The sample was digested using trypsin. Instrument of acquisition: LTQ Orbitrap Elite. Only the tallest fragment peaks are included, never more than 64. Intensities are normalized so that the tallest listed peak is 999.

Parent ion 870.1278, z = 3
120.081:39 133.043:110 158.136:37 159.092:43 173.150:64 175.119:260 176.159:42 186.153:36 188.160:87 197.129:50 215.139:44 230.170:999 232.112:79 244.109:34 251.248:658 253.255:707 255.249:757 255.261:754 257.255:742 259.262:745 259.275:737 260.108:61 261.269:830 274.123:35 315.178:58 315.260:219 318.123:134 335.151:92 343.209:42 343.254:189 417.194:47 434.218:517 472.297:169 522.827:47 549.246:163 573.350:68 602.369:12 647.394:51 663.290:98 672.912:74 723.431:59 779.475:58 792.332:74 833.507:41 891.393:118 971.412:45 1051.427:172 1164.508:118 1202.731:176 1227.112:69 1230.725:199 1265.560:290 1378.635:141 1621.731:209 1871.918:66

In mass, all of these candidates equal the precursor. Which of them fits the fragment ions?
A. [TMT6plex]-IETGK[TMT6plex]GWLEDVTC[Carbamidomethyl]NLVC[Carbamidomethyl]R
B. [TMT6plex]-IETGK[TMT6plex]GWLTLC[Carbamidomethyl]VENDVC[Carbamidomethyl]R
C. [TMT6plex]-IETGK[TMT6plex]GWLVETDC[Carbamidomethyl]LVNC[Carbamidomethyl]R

(B)

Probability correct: 99%
Labelled peaks: 133.043 [immonium C(cam)] | 159.092 [immonium W] | 175.119 [y1] | 230.170 [whole tag] | 315.260 [a1] | 318.123 [y2-NH3] | 335.151 [y2] | 343.254 [b1] | 417.194 [y3-NH3] | 434.218 [y3] | 472.297 [b2] | 522.827 [b6++] | 549.246 [y4] | 573.350 [b3] | 663.290 [y5] | 779.475 [b10++] | 792.332 [y6] | 891.393 [y7] | 1051.427 [y8] | 1164.508 [y9] | 1202.731 [a7] | 1230.725 [b7] | 1265.560 [y10] | 1378.635 [y11] | 1621.731 [y13]